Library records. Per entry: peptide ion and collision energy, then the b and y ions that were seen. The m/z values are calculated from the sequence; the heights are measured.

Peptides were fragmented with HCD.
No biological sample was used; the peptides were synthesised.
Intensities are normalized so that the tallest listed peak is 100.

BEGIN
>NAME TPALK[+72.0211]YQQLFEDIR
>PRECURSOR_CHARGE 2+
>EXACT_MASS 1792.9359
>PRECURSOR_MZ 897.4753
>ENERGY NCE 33
mz	Rel. Int. [%]	assignment
175.119	21	y1
199.108	22	b2
270.145	53	b3
288.203	80	y2
383.229	16	b4
403.230	9	y3
532.273	7	y4
583.345	14	b5
679.341	18	y5
696.364	2	b11^2
746.408	5	b6
792.425	16	y6
846.951	5	y13^2
874.467	2	b7
920.484	23	y7
1002.525	7	b8
1048.542	38	y8
1115.609	2	b9
1211.605	100	y9
1411.722	54	y10
1524.806	24	y11
1595.843	18	y12
END

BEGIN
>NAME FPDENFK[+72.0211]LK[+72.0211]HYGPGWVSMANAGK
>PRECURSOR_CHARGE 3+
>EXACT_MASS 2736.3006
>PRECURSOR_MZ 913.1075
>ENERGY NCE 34
mz	Rel. Int. [%]	assignment
147.113	36	y1
204.134	77	y2
245.128	18	b2
275.171	60	y3
360.155	39	b3
389.214	42	y4
460.251	40	y5
489.198	17	b4
559.277	14	y11^2
591.292	32	y6
603.241	31	b5
678.324	85	y7
700.846	11	b10^2
737.848	22	y14^2
750.309	9	b6
777.392	45	y8
837.906	10	y15^2
887.925	6	b14^2
894.448	17	y16^2
950.425	13	b7
963.472	15	y9
980.965	7	b15^2
994.507	15	y17^2
1020.493	21	y10
1063.510	23	b8
1068.041	5	y18^2
1074.015	7	b17^2
1117.546	67	y11
1174.567	100	y12
1189.583	9	y20^2
1247.097	16	y21^2
1263.626	11	b9
1295.623	7	y22^2
1337.631	49	y13
1400.684	11	b10
1474.690	39	y14
1620.769	8	b12
1674.806	7	y15
END

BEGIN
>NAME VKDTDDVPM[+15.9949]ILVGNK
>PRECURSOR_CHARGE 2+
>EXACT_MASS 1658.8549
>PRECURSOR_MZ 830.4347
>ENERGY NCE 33
mz	Rel. Int. [%]	assignment
147.113	55	y1
228.171	23	b2
318.177	61	y3
343.198	33	b3
417.246	46	y4
444.245	16	b4
444.255	16	y8^2
530.330	25	y5
643.414	25	y6
757.382	19	b14^2
773.368	30	b7
780.901	22	y14^2
790.449	100	y7
887.502	52	y8
1216.624	17	y11
1317.672	21	y12
1342.692	21	b12
1432.699	26	y13
END

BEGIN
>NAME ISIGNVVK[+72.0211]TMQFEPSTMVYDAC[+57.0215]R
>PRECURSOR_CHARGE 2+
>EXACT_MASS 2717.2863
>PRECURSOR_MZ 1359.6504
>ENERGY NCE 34
mz	Rel. Int. [%]	assignment
175.119	92	y1
201.123	53	b2
485.272	43	b5
584.340	100	b6
683.409	52	b7
883.525	21	b8
END

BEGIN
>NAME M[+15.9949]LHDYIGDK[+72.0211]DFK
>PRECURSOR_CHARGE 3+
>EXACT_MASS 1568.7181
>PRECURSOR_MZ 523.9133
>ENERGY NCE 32
mz	Rel. Int. [%]	assignment
147.113	42	y1
199.596	1	b3^2
257.110	3	b4^2
261.127	5	b2
294.181	30	y2
338.642	3	b5^2
362.679	7	y5^2
391.190	10	y6^2
398.186	6	b3
409.208	14	y3
423.694	1	b7^2
447.732	1	y7^2
481.208	8	b8^2
513.213	37	b4
609.324	28	y4
655.307	4	y10^2
676.276	75	b5
724.351	22	y5
781.373	100	y6
789.360	6	b6
894.457	10	y7
1057.520	3	y8
END

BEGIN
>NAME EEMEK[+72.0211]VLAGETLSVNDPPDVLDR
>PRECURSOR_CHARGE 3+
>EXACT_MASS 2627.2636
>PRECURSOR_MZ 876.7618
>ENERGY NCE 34
mz	Rel. Int. [%]	assignment
175.119	11	y1
259.092	5	b2
290.146	2	y2
357.693	4	y6^2
390.133	2	b3
403.230	4	y3
406.219	20	y7^2
502.298	10	y4
519.176	2	b4
520.754	1	y9^2
617.325	5	y5
714.378	12	y6
719.292	5	b5
811.431	100	y7
818.360	9	b6
909.427	1	b16^2
926.458	3	y8
931.444	6	b7
1002.481	5	b8
1040.501	9	y9
1059.503	1	b9
1139.569	3	y10
1188.545	1	b10
1226.601	8	y11
1227.583	6	b22^2
1339.685	1	y12
END

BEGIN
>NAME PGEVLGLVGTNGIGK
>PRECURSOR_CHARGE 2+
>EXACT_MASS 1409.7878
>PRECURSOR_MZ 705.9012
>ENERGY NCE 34
mz	Rel. Int. [%]	assignment
147.113	8	y1
155.081	26	b2
204.134	21	y2
284.124	100	b3
317.218	4	y3
374.240	12	y4
383.193	72	b4
488.283	10	y5
496.277	16	b5
553.298	9	b6
564.343	2	y12^2
589.330	8	y6
646.352	45	y7
666.382	10	b7
745.420	34	y8
765.451	6	b8
858.504	14	y9
915.526	77	y10
1028.610	47	y11
1037.563	1	b11
1094.584	4	b12
1127.678	12	y12
1256.721	4	y13
1313.742	11	y14
END

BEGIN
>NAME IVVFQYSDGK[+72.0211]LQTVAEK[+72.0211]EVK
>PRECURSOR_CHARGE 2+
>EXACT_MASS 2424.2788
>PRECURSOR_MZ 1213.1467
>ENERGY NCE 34
mz	Rel. Int. [%]	assignment
147.113	28	y1
213.160	100	b2
246.181	13	y2
312.228	53	b3
375.224	10	y3
459.297	13	b4
575.340	52	y4
704.383	30	y5
775.420	75	y6
776.406	24	b13^2
874.488	18	y7
975.536	48	y8
1103.594	48	y9
1216.678	73	y10
1473.816	30	y12
1588.843	24	y13
1675.875	49	y14
1838.938	24	y15
END

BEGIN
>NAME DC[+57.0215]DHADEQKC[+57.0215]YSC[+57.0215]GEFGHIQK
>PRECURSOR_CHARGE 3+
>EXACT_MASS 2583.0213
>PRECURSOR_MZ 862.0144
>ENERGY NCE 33
mz	Rel. Int. [%]	assignment
147.113	88	y1
275.171	62	y2
388.255	42	y3
525.314	31	y4
528.151	19	b4
582.336	81	y5
599.188	17	b5
714.215	22	b6
729.404	97	y6
843.257	28	b7
858.447	38	y7
915.468	100	y8
971.316	44	b8
END

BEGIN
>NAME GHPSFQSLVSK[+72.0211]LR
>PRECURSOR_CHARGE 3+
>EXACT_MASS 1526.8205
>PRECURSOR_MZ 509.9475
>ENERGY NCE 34
mz	Rel. Int. [%]	assignment
175.119	30	y1
195.088	22	b2
288.203	15	y2
327.653	5	b6^2
379.172	7	b4
488.319	19	y3
526.241	11	b5
575.351	100	y4
654.299	8	b6
674.420	99	y5
741.331	16	b7
787.504	19	y6
854.416	9	b8
874.536	15	y7
END

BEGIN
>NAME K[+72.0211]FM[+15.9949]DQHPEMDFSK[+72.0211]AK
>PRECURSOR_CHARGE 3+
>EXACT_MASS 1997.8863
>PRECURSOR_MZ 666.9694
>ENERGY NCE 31
mz	Rel. Int. [%]	assignment
147.113	61	y1
218.150	48	y2
248.117	14	b3^2
326.687	2	y5^2
348.192	32	b2
418.266	11	y3
438.189	13	b6^2
495.227	24	b3
505.298	9	y4
551.237	2	b8^2
562.768	43	y9^2
610.254	20	b4
631.298	8	y10^2
652.366	46	y5
674.271	3	b10^2
695.327	19	y11^2
738.313	18	b5
747.805	1	b11^2
752.840	31	y12^2
767.393	22	y6
791.321	10	b12^2
826.358	92	y13^2
875.372	15	b6
898.434	50	y7
899.892	44	y14^2
1027.476	20	y8
1101.467	4	b8
1124.529	100	y9
1261.588	3	y10
1504.674	2	y12
END

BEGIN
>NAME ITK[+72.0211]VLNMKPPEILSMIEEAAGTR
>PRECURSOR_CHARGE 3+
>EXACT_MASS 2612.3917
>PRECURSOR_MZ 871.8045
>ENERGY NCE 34
mz	Rel. Int. [%]	assignment
175.119	36	y1
215.139	31	b2
314.207	11	b5^2
333.188	10	y3
371.229	9	b6^2
404.225	11	y4
415.255	24	b3
475.262	21	y5
514.324	12	b4
604.305	30	y6
733.348	78	y7
807.414	75	y15^2
846.432	56	y8
977.472	33	y9
1064.504	100	y10
1169.623	9	b21^2
1177.588	41	y11
1516.768	18	y14
1613.820	63	y15
END

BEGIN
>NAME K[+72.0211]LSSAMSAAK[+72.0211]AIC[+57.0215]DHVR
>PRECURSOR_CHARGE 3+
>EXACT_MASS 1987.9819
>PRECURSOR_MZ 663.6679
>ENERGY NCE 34
mz	Rel. Int. [%]	assignment
175.119	50	y1
201.123	26	b3^2
206.127	7	y3^2
274.187	30	y2
314.207	50	b2
389.194	5	b7^2
401.239	46	b3
411.246	100	y3
526.273	38	y4
559.309	16	b5
690.349	9	b6
777.381	5	b7
848.418	39	b8
858.408	5	b15^2
919.455	13	b9
END

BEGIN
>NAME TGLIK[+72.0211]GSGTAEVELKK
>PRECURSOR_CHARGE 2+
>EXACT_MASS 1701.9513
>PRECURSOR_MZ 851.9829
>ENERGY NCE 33
mz	Rel. Int. [%]	assignment
147.113	8	y1
159.076	8	b2
272.160	74	b3
275.208	6	y2
385.245	11	b4
388.292	6	y3
517.334	15	y4
585.361	8	b5
616.403	9	y5
659.864	15	y12^2
716.406	5	y13^2
745.445	3	y6
816.483	5	y7
917.530	4	y8
974.552	11	y9
1061.584	17	y10
1118.605	100	y11
1318.721	57	y12
END